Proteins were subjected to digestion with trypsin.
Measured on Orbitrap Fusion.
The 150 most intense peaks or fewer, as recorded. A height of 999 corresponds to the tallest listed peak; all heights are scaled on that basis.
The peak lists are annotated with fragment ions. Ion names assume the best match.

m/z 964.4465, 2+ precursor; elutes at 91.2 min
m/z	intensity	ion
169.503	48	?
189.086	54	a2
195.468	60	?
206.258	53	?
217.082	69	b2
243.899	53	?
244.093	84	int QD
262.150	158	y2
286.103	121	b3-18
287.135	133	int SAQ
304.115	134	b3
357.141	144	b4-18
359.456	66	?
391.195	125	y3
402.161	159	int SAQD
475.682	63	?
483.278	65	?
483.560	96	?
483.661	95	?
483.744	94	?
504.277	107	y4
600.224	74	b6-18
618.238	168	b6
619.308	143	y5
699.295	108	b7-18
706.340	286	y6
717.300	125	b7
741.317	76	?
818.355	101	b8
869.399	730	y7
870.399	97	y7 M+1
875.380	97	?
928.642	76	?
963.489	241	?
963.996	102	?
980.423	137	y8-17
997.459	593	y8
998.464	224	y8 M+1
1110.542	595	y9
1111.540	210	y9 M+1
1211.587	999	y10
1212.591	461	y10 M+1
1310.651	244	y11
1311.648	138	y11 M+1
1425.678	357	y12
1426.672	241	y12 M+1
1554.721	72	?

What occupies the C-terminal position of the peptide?
Arginine (R)

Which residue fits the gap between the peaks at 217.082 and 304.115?
The separation is 87.033, consistent with serine (S) at residue mass 87.032.

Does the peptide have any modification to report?
No.

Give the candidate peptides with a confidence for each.
SESAQDVTLQYSDLESR
Match confidence: 0.99

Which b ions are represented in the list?
b2, b3, b6, b7 and b8.

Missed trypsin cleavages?
No site was missed.

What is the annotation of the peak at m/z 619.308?
That peak, m/z 619.308, is y5: the last 5 residues (DLESR), charge 1+.

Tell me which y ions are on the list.
y2, y3, y4, y5, y6, y7, y8, y9, y10, y11 and y12.